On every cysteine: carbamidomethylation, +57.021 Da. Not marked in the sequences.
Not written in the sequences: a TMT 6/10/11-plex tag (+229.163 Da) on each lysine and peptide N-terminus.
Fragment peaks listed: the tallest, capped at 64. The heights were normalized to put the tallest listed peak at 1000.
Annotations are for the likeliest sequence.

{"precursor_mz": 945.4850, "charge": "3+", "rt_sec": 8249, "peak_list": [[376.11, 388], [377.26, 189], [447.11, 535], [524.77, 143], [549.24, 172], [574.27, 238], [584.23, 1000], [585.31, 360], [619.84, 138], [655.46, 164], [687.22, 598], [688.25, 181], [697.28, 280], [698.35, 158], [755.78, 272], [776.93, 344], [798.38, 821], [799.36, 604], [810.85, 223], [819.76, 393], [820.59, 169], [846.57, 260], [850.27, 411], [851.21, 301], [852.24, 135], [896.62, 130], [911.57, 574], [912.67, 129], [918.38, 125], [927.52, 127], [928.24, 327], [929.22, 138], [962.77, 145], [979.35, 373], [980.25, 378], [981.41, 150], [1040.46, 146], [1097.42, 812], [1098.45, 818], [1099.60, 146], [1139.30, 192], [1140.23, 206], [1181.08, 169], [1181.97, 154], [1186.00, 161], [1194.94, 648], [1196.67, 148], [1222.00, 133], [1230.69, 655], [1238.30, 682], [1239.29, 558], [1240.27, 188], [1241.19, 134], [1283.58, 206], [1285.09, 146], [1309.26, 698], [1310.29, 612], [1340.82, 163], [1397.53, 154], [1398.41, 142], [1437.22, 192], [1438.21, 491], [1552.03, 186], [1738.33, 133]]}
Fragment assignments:
376.11  y1
447.11  y2
584.23  y3
697.28  y4
798.38  y5
911.57  y6
1040.46  y7
1097.42  y8
549.24  y8^2
1196.67  y9
1283.58  y10
1397.53  y11
928.24  y15^2
1181.08  y19^2
687.22  b4
850.27  b5
979.35  b6
1139.30  b7
1238.30  b8
819.76  b12^2
962.77  b15^2
1194.94  b19^2
810.85  b12-H2O^2
1186.00  b19-NH3^2 or b19-H2O^2
585.31  y3 13C
688.25  b4 13C
698.35  y4 13C
912.67  y6 13C
1239.29  b8 13C
1398.41  y11 13C
Proposed sequence: DENVYECVAQNSVGEITIHAK
Confidence in the match: 99%
Mods: only the fixed ones | Formula: C116[13C]8H198N30[15N]2O41S | Error: +0.3 ppm | Intensity explained: 55% | Backbone bonds with an ion: 17 of 20 | Source protein: Receptor-type tyrosine-protein phosphatase S (Ptprs, B0V2N1) | Residues: 101-121 | Protein's organism: Mus musculus | Observed mass: 2833.433 Da

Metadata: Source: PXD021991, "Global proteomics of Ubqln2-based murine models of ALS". Organisms in this study: Homo sapiens and Mus musculus. Conditions of this sample: material: hippocampus; tmt channels: Ubqln2 knockout and wild type littermates mixed; method: TMT10-plex SPS-MS3, Orbitrap Fusion; fraction: 12. Cleaved with trypsin. Fragmentation by CID. The fragment scans are low resolution (about ±0.5 m/z).